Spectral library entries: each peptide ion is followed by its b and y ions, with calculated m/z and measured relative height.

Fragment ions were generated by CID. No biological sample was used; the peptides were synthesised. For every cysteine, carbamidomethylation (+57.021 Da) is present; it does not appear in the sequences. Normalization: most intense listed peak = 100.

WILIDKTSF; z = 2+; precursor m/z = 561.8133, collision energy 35
823.456(100) (y7)
300.171(38) (b2)
710.372(30) (y6)
597.288(18) (y5)
413.255(16) (b3)
253.118(11) (y2)
479.274(10) (b8²⁺)
870.508(10) (b7)
957.540(9) (b8)
526.339(7) (b4)
166.086(4) (y1)
482.261(3) (y4)
641.366(2) (b5)
936.540(2) (y8)
299.148(1) (y5²⁺)
769.461(1) (b6)

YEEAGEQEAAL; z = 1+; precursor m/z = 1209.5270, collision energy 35
1078.432(100) (b10)
1007.395(50) (b9)
936.358(24) (b8)
807.316(11) (b7)
917.421(6) (y9)
679.257(5) (b6)
788.378(4) (y8)
531.277(3) (y5)
422.156(1) (b3)
493.193(1) (b4)
550.214(1) (b5)

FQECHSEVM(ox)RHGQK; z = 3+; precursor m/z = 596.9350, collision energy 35
757.817(100) (b12²⁺)
692.814(24) (y11²⁺)
821.365(20) (y13²⁺)
276.134(16) (b2)
436.232(10) (y7²⁺)
612.799(8) (y10²⁺)
660.777(6) (b10²⁺)
405.177(5) (b3)
544.269(5) (y9²⁺)
918.341(5) (b7)
332.193(3) (y3)
500.753(3) (y8²⁺)
702.266(3) (b5)
729.306(3) (b11²⁺)
469.252(2) (y4)
565.208(2) (b4)
386.698(1) (y6²⁺)
625.353(1) (y5)
772.388(1) (y6)

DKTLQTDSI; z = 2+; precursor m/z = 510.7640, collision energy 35
586.320(100) (b5)
435.209(89) (y4)
563.267(55) (y5)
458.261(52) (b4)
445.217(50) (b8²⁺)
219.134(41) (y2)
777.399(41) (y7)
889.426(41) (b8)
802.394(34) (b7)
687.367(30) (b6)
453.251(20) (y8²⁺)
244.129(16) (b2)
334.161(9) (y3)
345.177(7) (b3)
401.701(7) (b7²⁺)
676.351(7) (y6)

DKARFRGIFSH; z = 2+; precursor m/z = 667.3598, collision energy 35
609.846(100) (y10²⁺)
546.309(15) (b9²⁺)
589.825(15) (b10²⁺)
560.283(11) (y5)
510.280(6) (y8²⁺)
863.452(6) (y7)
545.799(4) (y9²⁺)
618.336(4) (b5)
774.437(4) (b6)
243.109(3) (y2)
390.177(3) (y3)
471.267(3) (b4)
1178.643(3) (b10)
472.775(2) (b8²⁺)
503.261(2) (y4)
716.384(2) (y6)
387.722(1) (b6²⁺)
416.233(1) (b7²⁺)
831.458(1) (b7)
944.542(1) (b8)